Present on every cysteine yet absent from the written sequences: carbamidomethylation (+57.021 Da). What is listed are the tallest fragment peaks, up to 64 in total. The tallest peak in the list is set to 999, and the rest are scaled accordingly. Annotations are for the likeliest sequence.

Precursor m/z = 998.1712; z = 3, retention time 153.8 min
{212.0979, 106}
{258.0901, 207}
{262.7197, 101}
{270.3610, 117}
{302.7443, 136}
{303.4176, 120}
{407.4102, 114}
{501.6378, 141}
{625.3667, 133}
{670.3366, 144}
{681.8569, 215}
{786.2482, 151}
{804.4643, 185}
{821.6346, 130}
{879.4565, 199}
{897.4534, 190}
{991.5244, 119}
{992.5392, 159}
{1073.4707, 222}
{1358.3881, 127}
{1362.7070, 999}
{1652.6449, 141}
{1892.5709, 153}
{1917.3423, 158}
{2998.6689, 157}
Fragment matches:
879.4565  y8
992.5392  y9
1362.7070  y12
681.8569  y12^2+
1073.4707  b11
Best hit: GENVATSEVADILTMVPCILEANVYGVK
Confidence: 60%
Precursor neutral mass: 2991.492 Da

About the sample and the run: The origin of the sample is Sparus aurata. Experimental condition: material: liver; trial: net handling; time: 45 days. Digestion protease: trypsin. Acquisition was done on Q Exactive.